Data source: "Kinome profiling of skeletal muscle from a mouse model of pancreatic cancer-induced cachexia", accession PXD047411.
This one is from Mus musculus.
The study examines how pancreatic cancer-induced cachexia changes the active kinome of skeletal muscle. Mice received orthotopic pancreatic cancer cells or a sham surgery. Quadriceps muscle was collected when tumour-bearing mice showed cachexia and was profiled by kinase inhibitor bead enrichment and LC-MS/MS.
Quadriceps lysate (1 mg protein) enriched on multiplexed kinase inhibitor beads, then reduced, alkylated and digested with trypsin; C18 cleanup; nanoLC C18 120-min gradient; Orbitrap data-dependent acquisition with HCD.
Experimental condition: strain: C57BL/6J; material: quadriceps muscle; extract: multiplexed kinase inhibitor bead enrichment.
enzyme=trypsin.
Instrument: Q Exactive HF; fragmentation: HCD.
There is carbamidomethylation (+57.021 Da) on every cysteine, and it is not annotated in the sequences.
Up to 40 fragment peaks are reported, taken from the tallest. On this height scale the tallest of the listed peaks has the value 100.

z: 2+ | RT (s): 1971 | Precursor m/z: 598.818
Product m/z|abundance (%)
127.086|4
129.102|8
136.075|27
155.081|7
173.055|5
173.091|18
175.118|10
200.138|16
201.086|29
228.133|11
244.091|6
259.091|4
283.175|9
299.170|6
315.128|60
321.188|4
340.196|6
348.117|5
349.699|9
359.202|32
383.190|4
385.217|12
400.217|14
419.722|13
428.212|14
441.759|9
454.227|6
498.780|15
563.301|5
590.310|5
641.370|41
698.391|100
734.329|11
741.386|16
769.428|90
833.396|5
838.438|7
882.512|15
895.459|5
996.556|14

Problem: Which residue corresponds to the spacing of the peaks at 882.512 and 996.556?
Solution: Taking the difference yields 114.044, in agreement with asparagine (N), residue mass 114.043.

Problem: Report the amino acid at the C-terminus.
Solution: Arginine (R)

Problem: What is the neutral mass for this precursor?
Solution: It is 1195.621 Da, since (m/z − 1.00728) × 2 gives that value.

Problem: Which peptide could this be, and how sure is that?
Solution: AENLAGPGKPSR
Confidence in the match: confident, 99%
Other candidates: -

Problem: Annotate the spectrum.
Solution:
ion	m/z
GP-28 internal	127.086
GP internal	155.081
a(2)	173.091
y(1)	175.118
NL-28 internal	200.138
b(2)	201.086
NL internal	228.133
EN internal	244.091
PGK internal	283.175
NLA internal	299.170
b(3)	315.128
y(6)^2	321.188
GPGK internal	340.196
y(7)^2	349.699
y(3)	359.202
y(8)^2	385.217
a(4)	400.217
b(9)^2	419.722
b(4)	428.212
y(9)^2	441.759
y(10)^2	498.780
y(11)^2	563.301
parent-17^2	590.310
y(6)	641.370
y(7)	698.391
y(8)	769.428
b(9)	838.438
y(9)	882.512
y(10)	996.556